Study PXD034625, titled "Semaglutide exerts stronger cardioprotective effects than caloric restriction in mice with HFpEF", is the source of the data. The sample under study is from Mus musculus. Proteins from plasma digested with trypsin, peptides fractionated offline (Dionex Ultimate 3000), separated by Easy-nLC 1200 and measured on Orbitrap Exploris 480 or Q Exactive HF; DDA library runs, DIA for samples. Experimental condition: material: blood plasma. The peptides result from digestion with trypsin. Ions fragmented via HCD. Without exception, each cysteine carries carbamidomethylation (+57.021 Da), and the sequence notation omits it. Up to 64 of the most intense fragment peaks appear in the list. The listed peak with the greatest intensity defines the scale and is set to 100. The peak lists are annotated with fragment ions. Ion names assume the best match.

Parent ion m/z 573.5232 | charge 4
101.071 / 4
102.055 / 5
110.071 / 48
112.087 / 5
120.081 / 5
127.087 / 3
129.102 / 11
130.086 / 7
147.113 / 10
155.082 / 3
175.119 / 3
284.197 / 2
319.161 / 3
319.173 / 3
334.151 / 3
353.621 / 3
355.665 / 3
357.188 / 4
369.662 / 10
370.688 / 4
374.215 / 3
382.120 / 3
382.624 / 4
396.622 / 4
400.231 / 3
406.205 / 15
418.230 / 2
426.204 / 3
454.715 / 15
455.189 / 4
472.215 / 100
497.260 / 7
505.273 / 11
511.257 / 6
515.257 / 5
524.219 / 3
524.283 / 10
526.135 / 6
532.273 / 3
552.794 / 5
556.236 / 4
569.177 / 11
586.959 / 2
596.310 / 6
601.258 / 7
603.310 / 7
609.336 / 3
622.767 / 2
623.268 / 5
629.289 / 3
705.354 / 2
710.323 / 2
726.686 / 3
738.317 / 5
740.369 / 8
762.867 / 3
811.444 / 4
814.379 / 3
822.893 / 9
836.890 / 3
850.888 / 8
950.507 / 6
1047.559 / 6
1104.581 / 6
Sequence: unassigned
Neutral mass: 2290.064 Da